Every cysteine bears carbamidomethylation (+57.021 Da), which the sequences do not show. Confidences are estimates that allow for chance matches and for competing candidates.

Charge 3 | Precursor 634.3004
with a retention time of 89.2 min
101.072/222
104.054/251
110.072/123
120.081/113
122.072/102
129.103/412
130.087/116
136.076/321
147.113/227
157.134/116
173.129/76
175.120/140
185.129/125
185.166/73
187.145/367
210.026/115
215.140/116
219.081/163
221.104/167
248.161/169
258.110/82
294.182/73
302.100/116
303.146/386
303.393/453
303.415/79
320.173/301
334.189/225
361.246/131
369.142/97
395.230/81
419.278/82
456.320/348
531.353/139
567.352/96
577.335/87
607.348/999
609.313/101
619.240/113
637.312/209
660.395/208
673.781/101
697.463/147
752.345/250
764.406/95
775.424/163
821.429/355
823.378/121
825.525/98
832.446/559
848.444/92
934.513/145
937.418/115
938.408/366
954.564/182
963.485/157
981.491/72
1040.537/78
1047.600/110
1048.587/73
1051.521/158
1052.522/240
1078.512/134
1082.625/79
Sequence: YRPGYN(deam)ADMGDEGLLTK
Confidence: 99%
PTMs: deamidation on N6
Elemental formula: C82H125N21O29S
Explained intensity: 45%
Cleavages seen: 12 of 16
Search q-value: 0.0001
Species: Drosophila melanogaster
Labelled peaks:
101.072/222 none
104.054/251 immonium M
110.072/123 none
120.081/113 none
122.072/102 none
129.103/412 y1-H2O
130.087/116 y1-NH3
136.076/321 immonium Y
147.113/227 y1
157.134/116 none
173.129/76 none
175.120/140 none
185.129/125 none
185.166/73 none
187.145/367 none
210.026/115 none
215.140/116 none
219.081/163 none
221.104/167 none
248.161/169 y2
258.110/82 none
294.182/73 none
302.100/116 int. N(deam)AD
303.146/386 b2-NH3
303.393/453 none
303.415/79 none
320.173/301 b2
334.189/225 none
361.246/131 y3
369.142/97 none
395.230/81 none
419.278/82 none
456.320/348 y4-H2O
531.353/139 y5
567.352/96 none
577.335/87 none
607.348/999 none
609.313/101 a5
619.240/113 int. PGYN(deam)AD
637.312/209 b5
660.395/208 y6
673.781/101 none
697.463/147 none
752.345/250 b6
764.406/95 none
775.424/163 y7
821.429/355 none
823.378/121 b7
825.525/98 none
832.446/559 y8
848.444/92 none
934.513/145 none
937.418/115 none
938.408/366 b8
954.564/182 none
963.485/157 y9
981.491/72 none
1040.537/78 none
1047.600/110 none
1048.587/73 none
1051.521/158 none
1052.522/240 none
1078.512/134 y10
1082.625/79 none

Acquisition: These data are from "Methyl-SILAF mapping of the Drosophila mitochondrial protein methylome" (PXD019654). The sample is from Drosophila melanogaster. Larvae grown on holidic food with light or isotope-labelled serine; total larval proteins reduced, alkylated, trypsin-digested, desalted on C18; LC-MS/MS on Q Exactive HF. Enzyme: trypsin. The fragmentation method was HCD.